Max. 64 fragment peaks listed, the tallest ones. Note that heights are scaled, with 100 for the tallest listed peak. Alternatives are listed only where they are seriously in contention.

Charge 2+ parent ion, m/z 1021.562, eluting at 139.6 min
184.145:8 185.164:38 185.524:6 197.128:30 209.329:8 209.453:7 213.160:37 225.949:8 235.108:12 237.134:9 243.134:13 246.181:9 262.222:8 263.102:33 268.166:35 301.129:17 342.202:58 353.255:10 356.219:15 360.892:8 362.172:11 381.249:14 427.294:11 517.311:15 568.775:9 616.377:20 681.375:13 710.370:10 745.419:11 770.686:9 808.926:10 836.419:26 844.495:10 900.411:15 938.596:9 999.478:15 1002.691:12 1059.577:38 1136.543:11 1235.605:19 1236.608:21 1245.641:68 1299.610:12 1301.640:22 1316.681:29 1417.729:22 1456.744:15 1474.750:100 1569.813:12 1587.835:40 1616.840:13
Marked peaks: 185.164: a2+, 213.160: b2+, 243.134: internal IE, 342.202: b3+, 356.219: internal IEI, 517.311: y5+, 616.377: y6+, 745.419: y7+, 844.495: y8+, 1059.577: y10+, 1245.641: y12+, 1316.681: y13+, 1417.729: y14+, 1456.744: y15-H2O+, 1474.750: y15+, 1569.813: y16-H2O+, 1587.835: y16+
Rank 1: VIEILGTAGESQVEVSAIAR (near certain, 99%)
Modifications: none | Theoretical neutral mass: 2041.1055 Da | Bonds covered: 12 of 19 | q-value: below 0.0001 | Order not shown by the fragments: V1-I2, G9-E10, S11-Q12, S16-R20

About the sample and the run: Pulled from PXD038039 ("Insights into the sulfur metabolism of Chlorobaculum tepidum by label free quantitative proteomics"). The sample material stems from Chlorobaculum tepidum TLS. Digestion protease: trypsin. MS/MS fragmentation: HCD.